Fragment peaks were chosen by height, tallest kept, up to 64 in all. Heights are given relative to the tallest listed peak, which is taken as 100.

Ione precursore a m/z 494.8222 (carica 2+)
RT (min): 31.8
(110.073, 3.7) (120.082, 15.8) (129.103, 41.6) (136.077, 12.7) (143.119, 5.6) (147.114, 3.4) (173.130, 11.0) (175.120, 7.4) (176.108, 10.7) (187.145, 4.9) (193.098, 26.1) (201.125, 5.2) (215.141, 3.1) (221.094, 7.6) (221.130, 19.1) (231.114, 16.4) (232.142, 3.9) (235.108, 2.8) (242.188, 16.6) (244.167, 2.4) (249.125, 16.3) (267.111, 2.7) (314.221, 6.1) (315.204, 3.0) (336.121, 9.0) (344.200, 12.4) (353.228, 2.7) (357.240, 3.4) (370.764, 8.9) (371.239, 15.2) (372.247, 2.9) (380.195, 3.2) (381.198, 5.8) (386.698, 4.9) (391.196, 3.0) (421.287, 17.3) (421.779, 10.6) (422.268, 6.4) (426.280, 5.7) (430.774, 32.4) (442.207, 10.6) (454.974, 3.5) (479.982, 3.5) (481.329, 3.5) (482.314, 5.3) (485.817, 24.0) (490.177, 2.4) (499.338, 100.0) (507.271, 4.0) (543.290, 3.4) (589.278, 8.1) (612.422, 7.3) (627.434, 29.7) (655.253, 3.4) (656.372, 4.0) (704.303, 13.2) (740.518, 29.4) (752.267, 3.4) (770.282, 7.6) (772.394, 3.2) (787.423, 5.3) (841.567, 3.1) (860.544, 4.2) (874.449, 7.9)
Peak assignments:
y1 +K 147.114
y4 +PVR 499.338
y5 +K 627.434
y5^2 314.221
y6 +L 740.518
y6^2 370.764
y7 +T 841.567
y7^2 421.287
b2 +FT 249.125
y1-18 129.103
y4-18 481.329
y4-17 482.314
b2-18 231.114
b3-18 344.200
a2 221.130
precursor-18^2 485.817
internal TL-28 187.145
internal TL 215.141
internal LK 242.188
imm(F) 120.082
ID: FTLKPVRK
Confidence: firm
Modified residues: none
Formula: C47H81N13O10
Calculated mass: 987.6229 Da
Error: +7.0 ppm
Source protein: Nucleoporin SEH1 (SEH1L, Q96EE3)
Location: 248-255
Observed mass: 987.630 Da

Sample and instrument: In terms of species, the sample is from Homo sapiens. How were the ions fragmented? By HCD.